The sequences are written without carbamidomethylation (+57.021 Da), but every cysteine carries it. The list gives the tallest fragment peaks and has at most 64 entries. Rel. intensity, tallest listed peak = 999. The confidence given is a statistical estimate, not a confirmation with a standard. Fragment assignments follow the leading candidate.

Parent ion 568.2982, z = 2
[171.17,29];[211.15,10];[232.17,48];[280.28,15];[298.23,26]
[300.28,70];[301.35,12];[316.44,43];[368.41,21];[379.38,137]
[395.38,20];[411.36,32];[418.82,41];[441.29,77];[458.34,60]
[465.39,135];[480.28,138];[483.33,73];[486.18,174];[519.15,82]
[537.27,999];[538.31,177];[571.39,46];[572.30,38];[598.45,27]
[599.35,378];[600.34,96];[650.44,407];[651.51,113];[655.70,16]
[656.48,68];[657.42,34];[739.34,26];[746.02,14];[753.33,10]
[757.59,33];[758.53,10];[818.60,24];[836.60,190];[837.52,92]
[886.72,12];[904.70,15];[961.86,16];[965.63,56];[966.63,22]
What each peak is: 232.17: y2 +GR, 537.27: y5 +SAM(+15.99), 599.35: b5, 757.59: b7 +SA, 519.15: y5-H2O, 739.34: b7-H2O, 571.39: a5, 379.38: y3 or b7++, 538.31: y5 isotope, 600.34: b5 isotope, 758.53: b7 isotope
Shortlist:
1. NKEVKSAM(+15.99)GR: 35%
2. AVTDAIM(+15.99)SRR: 5%
Precursor neutral mass: 1134.582 Da

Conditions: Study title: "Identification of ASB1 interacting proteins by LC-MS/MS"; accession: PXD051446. Organism(s): Mus musculus. Conditions of this sample: material: testis; treatment: anti-ASB1 immunoprecipitation; extract: immunoprecipitate, in-gel tryptic digest. The proteins underwent trypsin digestion. Mass spectrometer used: LTQ Orbitrap Velos. The fragment scans are low resolution (about ±0.5 m/z).